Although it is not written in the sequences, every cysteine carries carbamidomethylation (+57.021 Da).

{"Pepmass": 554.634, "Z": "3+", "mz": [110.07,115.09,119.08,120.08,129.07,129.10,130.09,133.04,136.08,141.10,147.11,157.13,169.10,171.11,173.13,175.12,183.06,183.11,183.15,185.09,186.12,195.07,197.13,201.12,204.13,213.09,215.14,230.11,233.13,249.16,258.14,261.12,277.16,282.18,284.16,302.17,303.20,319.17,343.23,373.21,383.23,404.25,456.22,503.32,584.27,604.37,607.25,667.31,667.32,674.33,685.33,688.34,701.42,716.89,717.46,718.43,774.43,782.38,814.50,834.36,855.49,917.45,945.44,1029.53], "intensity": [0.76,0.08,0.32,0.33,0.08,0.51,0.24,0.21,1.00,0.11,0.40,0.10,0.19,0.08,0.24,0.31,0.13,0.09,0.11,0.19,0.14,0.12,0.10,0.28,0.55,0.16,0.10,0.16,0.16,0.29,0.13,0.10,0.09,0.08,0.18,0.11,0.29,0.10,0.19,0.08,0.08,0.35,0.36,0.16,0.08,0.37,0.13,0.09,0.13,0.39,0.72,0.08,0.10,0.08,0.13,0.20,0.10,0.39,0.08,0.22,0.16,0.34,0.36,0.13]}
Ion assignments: 147.11 is y1 | 204.13 is y2 | 303.20 is y3 | 404.25 is y4 | 503.32 is y5 | 604.37 is y6 | 717.46 is y7 | 716.89 is y13++ | 230.11 is b2 | 685.33 is b6 | 782.38 is b7 | 945.44 is b8 | 129.10 is y1-H2O | 130.09 is y1-NH3 | 186.12 is y2-H2O | 213.09 is b2-NH3 | 456.22 is b4-NH3 | 667.32 is b6-H2O | 917.45 is a8 | 173.13 is internal TV-CO | 183.11 is internal TV-H2O | 197.13 is internal LT-H2O | 201.12 is internal TV | 215.14 is internal LT | 233.13 is internal PY-CO | 249.16 is internal YL-CO | 258.14 is internal TVG | 261.12 is internal PY | 277.16 is internal YL | 284.16 is internal TVT-H2O | 302.17 is internal TVT | 136.08 is Y immonium
Likeliest peptide: TQSRPDPYLTVTVGK (confidence 0.99)
Modifications: none | Formula: C73H120N20O24 | Calculated monoisotopic mass: 1660.8784 Da | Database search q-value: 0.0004 | From protein: Extended synaptotagmin-1 isoform X1 (LOC118262409, A0A9R0EFH1) | Residues: 468-482 | Neutral mass: 1660.880 Da | Order not fixed by the main ion series: T1-Q2, S3-D6

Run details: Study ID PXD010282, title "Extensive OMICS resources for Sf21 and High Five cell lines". The study's record names Spodoptera frugiperda and Trichoplusia ni. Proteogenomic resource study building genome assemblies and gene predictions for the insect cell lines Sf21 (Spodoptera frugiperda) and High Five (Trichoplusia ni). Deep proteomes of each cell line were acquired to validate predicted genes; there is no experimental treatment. Peptides were generated by digestion with trypsin. Peaks come from MaxQuant's processed lists, in which most multiply charged fragments are given as 1+.